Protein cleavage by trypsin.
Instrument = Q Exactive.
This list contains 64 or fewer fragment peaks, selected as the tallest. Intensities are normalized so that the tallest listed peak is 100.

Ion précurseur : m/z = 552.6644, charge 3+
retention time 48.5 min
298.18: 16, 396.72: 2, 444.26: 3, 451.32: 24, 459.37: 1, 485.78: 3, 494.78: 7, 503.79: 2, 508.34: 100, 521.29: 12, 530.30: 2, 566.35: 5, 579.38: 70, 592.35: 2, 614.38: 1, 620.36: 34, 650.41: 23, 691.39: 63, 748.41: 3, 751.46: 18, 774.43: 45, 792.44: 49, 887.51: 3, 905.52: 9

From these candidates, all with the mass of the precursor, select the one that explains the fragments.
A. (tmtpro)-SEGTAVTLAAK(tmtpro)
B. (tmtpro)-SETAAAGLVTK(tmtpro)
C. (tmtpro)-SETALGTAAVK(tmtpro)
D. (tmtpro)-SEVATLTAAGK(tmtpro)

It's D: (tmtpro)-SEVATLTAAGK(tmtpro). A count of matched b and y ions gives 2 for A, 2 for B, 2 for C and 10 for D.

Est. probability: 99%
Annotation:
ion	m/z
y1	451.32
y2	508.34
b2	521.29
y3	579.38
b3	620.36
y4	650.41
b4	691.39
y5	751.46
b5-18	774.43
b5	792.44
b6-18	887.51
b6	905.52